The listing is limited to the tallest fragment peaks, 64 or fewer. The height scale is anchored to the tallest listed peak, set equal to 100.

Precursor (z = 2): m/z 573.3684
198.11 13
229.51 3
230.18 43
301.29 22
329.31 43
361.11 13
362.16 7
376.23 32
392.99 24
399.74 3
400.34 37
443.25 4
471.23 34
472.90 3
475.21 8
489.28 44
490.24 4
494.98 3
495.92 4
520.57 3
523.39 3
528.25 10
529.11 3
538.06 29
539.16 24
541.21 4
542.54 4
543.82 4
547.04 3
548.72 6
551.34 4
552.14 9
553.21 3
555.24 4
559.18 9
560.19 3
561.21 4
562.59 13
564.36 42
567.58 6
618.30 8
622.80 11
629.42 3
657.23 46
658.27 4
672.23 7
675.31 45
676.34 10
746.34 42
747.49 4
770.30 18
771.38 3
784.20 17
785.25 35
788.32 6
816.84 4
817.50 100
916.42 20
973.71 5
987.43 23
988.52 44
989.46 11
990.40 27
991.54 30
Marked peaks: {"376.23": "y1 +K[+229.1629]", "489.28": "y2 +L", "618.30": "y3 +E", "675.31": "y4 +G", "746.34": "y5 +A", "817.50": "y6 +A", "329.31": "b1 +[+229.1629]-V", "400.34": "b2 +A", "471.23": "b3 +A", "528.25": "b4 +G", "657.23": "b5 +E", "770.30": "b6 +L", "301.29": "a1", "443.25": "a3", "564.36": "precursor-18^2", "490.24": "y2 M+1", "529.11": "b4 M+1", "676.34": "y4 M+1", "747.49": "y5 M+1", "771.38": "b6 M+1"}
Proposed sequence: [+229.1629]-VAAGELK[+229.1629]
Posterior probability: 99%
Chemical formula: C46[13C]8H94N10[15N]2O14
Monoisotopic mass: 1144.7222 Da
Mass error: +0.1 ppm
Bonds covered: 6 of 6
Protein's organism: Mus musculus
Neutral mass: 1144.722 Da

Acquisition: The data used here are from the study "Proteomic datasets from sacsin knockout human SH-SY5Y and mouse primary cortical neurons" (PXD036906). Sample source (organism): Mus musculus. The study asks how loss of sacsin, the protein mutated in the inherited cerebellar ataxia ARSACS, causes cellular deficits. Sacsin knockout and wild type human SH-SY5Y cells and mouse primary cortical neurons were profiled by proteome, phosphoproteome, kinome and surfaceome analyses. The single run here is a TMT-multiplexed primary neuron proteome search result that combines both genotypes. Proteins were digested with trypsin. For these spectra the fragmentation method was CID. Low-resolution MS/MS; allow 0.5 m/z on fragment masses.